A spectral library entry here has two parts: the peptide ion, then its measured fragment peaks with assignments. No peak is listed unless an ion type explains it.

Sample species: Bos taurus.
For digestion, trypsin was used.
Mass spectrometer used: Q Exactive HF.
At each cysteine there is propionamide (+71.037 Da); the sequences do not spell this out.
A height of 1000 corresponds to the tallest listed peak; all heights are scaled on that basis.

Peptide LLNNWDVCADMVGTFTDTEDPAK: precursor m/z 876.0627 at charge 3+
```
{199.179, 126} (a2)
{315.202, 965} (y3)
{341.213, 119} (b3)
{361.115, 288} (int. CAD)
{430.233, 342} (y4)
{460.184, 129} (int. DVCA)
{503.229, 137} (y9-H2O²⁺)
{559.268, 165} (y5)
{624.313, 143} (b5-NH3)
{641.330, 143} (b5)
{660.316, 214} (y6)
{756.375, 167} (b6)
{775.346, 361} (y7)
{838.406, 293} (b7-NH3)
{855.424, 245} (b7)
{1023.458, 457} (y9)
{1124.487, 176} (y10)
{1163.521, 414} (y11-H2O)
{1181.531, 1000} (y11)
{1215.541, 367} (b10)
{1329.576, 127} (b11-NH3)
{1346.574, 145} (b11)
```
Confidence in the match: near certain, 99%

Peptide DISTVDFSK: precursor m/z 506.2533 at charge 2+
```
{72.081, 176} (immonium V)
{74.061, 22} (immonium T)
{84.081, 56} (immonium K-NH3)
{86.097, 447} (immonium L/I)
{88.039, 26} (a1)
{120.081, 65} (immonium F)
{129.102, 81} (y1-H2O)
{130.086, 35} (y1-NH3)
{147.113, 52} (y1)
{189.086, 27} (int. ST)
{201.123, 1000} (a2)
{229.118, 145} (b2)
{234.145, 66} (y2)
{381.215, 66} (y3)
{399.181, 16} (b4-H2O)
{403.180, 46} (int. STVD)
{496.241, 56} (y4)
{595.312, 61} (y5)
{696.353, 50} (y6)
{783.386, 234} (y7)
```
Confidence in the match: near certain, 99%

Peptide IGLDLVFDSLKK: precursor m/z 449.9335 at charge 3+
```
{120.081, 971} (immonium F)
{129.102, 647} (y1-H2O)
{130.087, 95} (y1-NH3)
{143.118, 777} (a2)
{147.113, 202} (y1)
{171.113, 595} (b2)
{183.114, 103} (int. SL-H2O)
{201.123, 228} (int. SL)
{229.119, 381} (int. LD)
{242.185, 137} (int. LK)
{275.208, 327} (y2)
{286.139, 785} (int. GLD)
{328.187, 105} (int. DLV)
{399.223, 659} (b4)
{475.325, 250} (y4)
{590.352, 470} (y5)
{737.419, 1000} (y6)
{836.483, 490} (y7)
{1064.597, 155} (y9)
{1065.605, 167} (y9+i)
```
Confidence in the match: near certain, 99%

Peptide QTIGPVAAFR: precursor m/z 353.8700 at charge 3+
```
{86.097, 1000} (immonium L/I)
{101.071, 272} (a1)
{120.081, 404} (immonium F)
{155.081, 197} (int. GP)
{175.119, 579} (y1)
{305.159, 296} (y2-NH3)
{322.185, 247} (y2)
{382.208, 234} (b4-H2O)
{383.191, 252} (b4-NH3)
{393.224, 734} (y3)
{400.218, 655} (b4)
{464.260, 983} (y4)
```
Confidence in the match: near certain, 99%

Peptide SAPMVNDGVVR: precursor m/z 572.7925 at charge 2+
```
{87.054, 59} (immonium N)
{131.082, 161} (a2)
{157.108, 71} (y1-H2O)
{159.076, 80} (b2)
{175.118, 250} (y1)
{256.128, 84} (b3)
{430.276, 191} (y4)
{493.756, 1000} (y9²⁺)
{659.345, 461} (y6)
{758.419, 541} (y7)
{889.451, 227} (y8)
{986.506, 155} (y9)
```
Confidence in the match: near certain, 99%